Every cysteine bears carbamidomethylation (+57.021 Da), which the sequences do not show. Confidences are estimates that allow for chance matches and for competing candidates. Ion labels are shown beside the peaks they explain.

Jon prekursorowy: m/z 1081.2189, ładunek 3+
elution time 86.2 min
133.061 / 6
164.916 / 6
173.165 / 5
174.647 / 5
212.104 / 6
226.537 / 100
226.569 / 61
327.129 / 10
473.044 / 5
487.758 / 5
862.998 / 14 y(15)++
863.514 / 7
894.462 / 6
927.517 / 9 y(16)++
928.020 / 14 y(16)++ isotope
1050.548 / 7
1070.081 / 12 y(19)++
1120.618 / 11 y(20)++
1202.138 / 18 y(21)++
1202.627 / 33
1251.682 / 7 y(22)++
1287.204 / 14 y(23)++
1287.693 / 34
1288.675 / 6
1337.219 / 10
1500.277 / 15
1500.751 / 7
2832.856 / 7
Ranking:
- DQPNDVAVYTGIDEPGPLLRPLTYSQVQR: 90%
Monoisotopic mass: 3240.6415 Da | Mass error: -2.0 ppm | Matched intensity: 22% | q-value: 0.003 | Protein: Carrier domain-containing protein (FOMPIDRAFT_142780, S8E041) | Location: 21-49 | Precursor neutral mass: 3240.635 Da

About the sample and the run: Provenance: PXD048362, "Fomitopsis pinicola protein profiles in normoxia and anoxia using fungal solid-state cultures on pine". Origin (species): Fomitopsis pinicola. Digestion was done with trypsin. These spectra were measured on Orbitrap Exploris 480.